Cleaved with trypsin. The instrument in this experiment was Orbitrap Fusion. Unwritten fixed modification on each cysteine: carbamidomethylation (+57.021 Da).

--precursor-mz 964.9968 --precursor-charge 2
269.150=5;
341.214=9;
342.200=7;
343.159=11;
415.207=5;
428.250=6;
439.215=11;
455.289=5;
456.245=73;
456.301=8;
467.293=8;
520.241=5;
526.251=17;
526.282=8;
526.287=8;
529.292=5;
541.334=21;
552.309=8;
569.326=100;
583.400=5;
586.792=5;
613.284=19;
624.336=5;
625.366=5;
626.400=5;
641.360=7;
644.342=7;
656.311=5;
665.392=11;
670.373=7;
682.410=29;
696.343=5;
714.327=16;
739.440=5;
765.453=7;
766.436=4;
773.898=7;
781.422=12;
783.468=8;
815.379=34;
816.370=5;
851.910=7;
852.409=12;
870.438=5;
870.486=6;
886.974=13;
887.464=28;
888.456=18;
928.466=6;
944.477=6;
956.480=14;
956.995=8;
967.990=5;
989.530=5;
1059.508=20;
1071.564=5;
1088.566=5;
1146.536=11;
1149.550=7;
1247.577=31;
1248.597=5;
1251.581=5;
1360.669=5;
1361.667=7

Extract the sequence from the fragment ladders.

The precursor is at m/z 964.9968, its charge is 2+, and its neutral mass is 1927.979 Da.

y fragments, read from the C-terminus, starting with one water and one proton (19.018):
y 439.215: +420.197 = a stretch of undetermined residues
y 526.251: +87.036 = S
y 613.284: +87.033 = S
y 714.327: +101.043 = T
y 815.379: +101.052 = T
y 928.466: +113.087 = L/I
y 1059.508: +131.042 = M
y 1146.536: +87.028 = S
y 1247.577: +101.041 = T
y 1360.669: +113.092 = L/I
End of the y ladder to MH+: 568.32 = a stretch of undetermined residues

b series, read from the N-terminus, beginning at a proton (1.007):
b 341.214: +340.207 = a stretch of undetermined residues
b 456.245: +115.031 = D
b 569.326: +113.081 = L/I
b 682.410: +113.084 = L/I
b 783.468: +101.058 = T
b 870.486: +87.018 = S

These singly charged ions give only part of the sequence: <340.207>DLLTSMLTTSS<420.197>. L stands for leucine or isoleucine, which have the same mass.

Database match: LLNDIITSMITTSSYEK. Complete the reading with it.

340.207: LLN, 340.211 by calculation
420.197: YEK, 420.201 by calculation
Calculated mass 1927.981 Da; observed 1927.979 Da.

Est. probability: 99%
What each peak is: 341.214 [b3] | 342.200 [internal-DII] | 343.159 [internal-LND] | 428.250 [a4] | 439.215 [y3] | 456.245 [b4] | 526.251 [y4] | 541.334 [a5] | 552.309 [b5-NH3] | 569.326 [b5] | 613.284 [y5] | 665.392 [b6-NH3] | 682.410 [b6] | 714.327 [y6] | 765.453 [b7-H2O] | 766.436 [b7-NH3] | 783.468 [b7] | 815.379 [y7] | 851.910 [y15 2+] | 852.409 [y15 2+ 13C] | 870.486 [b8] | 928.466 [y8] | 956.480 [p-NH3 2+] | 1059.508 [y9] | 1146.536 [y10] | 1247.577 [y11] | 1360.669 [y12] | 1361.667 [y12 13C]